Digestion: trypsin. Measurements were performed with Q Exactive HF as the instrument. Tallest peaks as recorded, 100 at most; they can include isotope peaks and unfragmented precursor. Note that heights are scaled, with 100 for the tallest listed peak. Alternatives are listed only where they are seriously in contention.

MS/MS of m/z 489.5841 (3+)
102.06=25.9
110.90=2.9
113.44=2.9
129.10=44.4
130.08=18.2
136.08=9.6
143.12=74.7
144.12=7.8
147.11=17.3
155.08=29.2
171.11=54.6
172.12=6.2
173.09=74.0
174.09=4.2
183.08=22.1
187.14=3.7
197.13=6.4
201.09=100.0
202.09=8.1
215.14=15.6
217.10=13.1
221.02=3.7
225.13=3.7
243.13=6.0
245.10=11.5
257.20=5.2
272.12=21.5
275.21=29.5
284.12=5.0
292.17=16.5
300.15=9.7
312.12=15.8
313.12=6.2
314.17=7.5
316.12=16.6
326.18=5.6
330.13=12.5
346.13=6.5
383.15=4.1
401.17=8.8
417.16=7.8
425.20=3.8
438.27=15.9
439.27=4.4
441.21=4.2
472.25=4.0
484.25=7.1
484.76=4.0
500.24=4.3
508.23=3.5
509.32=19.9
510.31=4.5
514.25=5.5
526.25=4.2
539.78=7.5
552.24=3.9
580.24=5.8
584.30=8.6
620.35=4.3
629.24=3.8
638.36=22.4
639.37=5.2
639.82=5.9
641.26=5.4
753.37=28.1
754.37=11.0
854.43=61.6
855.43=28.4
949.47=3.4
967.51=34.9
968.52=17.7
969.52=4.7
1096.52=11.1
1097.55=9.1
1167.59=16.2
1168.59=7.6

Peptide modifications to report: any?
None.

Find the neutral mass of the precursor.
1465.730 Da, where the mass equals 3 times (m/z − 1.00728).

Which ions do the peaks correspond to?
147.11 (y1 +K), 275.21 (y2 +K), 438.27 (y3 +Y), 638.36 (y5 +EA), 753.37 (y6 +D), 854.43 (y7 +T), 967.51 (y8 +L), 484.25 (y8^2), 1167.59 (y10 +AE), 584.30 (y10^2), 171.11 (b2 +VA), 300.15 (b3 +E), 500.24 (b5 +AE), 129.10 (y1-H2O), 257.20 (y2-H2O), 539.78 (y9-H2O^2), 639.82 (y11-H2O^2), 143.12 (a2), 243.13 (int(EL)), 272.12 (int(AEA)), 292.17 (int(YK)), 314.17 (int(AEL)), 316.12 (int(DEA)), 401.17 (int(AEAE)), 417.16 (int(TDEA)), 102.06 (imm(E)), 136.08 (imm(Y)), 144.12 (a2 iso1), 439.27 (y3 iso1), 754.37 (y6 iso1), 855.43 (y7 iso1), 968.52 (y8 iso1), 969.52 (y8 iso2), 1168.59 (y10 iso1)

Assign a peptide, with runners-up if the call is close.
VAEAELTDEAYKK
Est. probability: 99%

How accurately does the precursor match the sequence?
The mass error is +0.3 ppm, as the calculated m/z is 489.5840.

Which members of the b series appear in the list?
b2, b3 and b5.

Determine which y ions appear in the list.
y1, y2, y3, y5, y6, y7, y8 and y10.